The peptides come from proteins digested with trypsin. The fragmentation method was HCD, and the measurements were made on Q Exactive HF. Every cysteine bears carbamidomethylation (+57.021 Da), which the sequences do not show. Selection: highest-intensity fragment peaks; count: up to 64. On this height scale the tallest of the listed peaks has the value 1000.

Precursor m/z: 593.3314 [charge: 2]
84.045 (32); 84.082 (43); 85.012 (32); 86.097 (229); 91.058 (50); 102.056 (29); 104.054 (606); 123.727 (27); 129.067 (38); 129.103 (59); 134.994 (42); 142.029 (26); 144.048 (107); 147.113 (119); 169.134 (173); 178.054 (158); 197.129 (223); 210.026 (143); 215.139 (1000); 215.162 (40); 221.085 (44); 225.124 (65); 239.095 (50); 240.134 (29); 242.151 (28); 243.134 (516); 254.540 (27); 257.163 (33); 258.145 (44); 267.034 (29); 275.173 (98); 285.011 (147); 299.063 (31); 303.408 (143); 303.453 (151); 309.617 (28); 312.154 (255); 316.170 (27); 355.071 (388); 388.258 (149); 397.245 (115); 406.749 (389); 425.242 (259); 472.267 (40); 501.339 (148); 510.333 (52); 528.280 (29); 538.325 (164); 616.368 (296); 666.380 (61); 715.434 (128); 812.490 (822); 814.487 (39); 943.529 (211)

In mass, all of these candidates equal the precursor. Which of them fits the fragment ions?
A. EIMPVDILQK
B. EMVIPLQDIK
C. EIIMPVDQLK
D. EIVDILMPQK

Candidate A: EIMPVDILQK.

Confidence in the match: 99%
Peak identities: 147.113: y1+ +K, 275.173: y2+ +Q, 388.258: y3+ +L, 501.339: y4+ +I, 616.368: y5+ +D, 715.434: y6+ +V, 812.490: y7+ +P, 406.749: y7++, 943.529: y8+ +M, 472.267: y8++, 243.134: b2+ +EI, 129.103: y1-H2O+, 257.163: y2-H2O+, 258.145: y2-NH3+, 225.124: b2-H2O+, 102.056: a1+, 215.139: a2+, 169.134: internal PV-CO, 197.129: internal PV, 242.151: internal LQ, 312.154: internal PVD, 425.242: internal PVDI, 538.325: internal PVDIL, 666.380: internal PVDILQ, 84.045: Imm-E-H2O, 84.082: Imm-K-NH3, 86.097: Imm-L/I, 104.054: Imm-M